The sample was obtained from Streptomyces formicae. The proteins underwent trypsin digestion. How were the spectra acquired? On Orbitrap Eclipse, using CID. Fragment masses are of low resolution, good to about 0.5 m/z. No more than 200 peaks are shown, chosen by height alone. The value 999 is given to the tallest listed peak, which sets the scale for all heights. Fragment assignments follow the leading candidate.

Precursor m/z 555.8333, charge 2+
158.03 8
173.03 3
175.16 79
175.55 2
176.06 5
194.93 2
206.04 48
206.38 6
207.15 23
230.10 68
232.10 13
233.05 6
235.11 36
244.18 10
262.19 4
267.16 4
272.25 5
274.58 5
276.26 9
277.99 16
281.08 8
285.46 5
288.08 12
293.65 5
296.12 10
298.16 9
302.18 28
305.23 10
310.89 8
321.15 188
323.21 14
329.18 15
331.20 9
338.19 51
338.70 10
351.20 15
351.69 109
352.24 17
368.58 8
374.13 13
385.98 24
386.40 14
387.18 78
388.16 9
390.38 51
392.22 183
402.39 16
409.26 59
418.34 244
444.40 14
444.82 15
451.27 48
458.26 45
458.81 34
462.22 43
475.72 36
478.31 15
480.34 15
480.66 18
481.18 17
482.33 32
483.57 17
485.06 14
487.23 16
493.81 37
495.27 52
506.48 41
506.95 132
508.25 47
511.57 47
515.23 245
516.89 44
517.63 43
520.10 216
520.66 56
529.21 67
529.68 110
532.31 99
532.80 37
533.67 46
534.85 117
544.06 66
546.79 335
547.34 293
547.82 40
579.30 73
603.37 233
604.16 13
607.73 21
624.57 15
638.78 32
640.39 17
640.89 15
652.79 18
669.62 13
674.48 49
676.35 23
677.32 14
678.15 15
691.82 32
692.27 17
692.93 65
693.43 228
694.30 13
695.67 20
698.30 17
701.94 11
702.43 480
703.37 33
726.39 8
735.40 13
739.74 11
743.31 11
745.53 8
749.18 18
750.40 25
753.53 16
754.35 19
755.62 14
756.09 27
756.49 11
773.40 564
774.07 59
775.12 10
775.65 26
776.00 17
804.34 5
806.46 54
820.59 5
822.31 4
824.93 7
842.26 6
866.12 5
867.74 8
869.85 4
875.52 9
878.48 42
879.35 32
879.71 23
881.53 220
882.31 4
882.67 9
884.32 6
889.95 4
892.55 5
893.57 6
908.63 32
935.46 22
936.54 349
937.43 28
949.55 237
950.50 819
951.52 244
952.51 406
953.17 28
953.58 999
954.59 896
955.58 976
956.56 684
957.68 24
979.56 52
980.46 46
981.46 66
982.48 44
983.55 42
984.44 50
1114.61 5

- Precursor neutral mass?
  With 1.00728 as the proton mass, (m/z − 1.00728) × 2 = 1109.652 Da.

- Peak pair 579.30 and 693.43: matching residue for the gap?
  Observed difference: 114.13. Matching residue: asparagine (N). Residue mass: 114.04.

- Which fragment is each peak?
  175.16	y1 +R
338.19	y2 +Y
409.26	y3 +A
508.25	y4 +V
579.30	y5 +A
693.43	y6 +N
418.34	b1 +[+304.2071]-L
532.31	b2 +N
603.37	b3 +A
702.43	b4 +V
773.40	b5 +A
936.54	b6 +Y
321.15	y2-NH3
392.22	y3-NH3
676.35	y6-NH3
515.23	b2-NH3
390.38	a1
674.48	a4
546.79	precursor-H2O 2+
694.30	y6 isotope
703.37	b4 isotope
937.43	b6 isotope

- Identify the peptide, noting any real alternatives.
  [+304.2071]-LNAVAYR [99%]

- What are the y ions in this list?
  y1, y2, y3, y4, y5 and y6.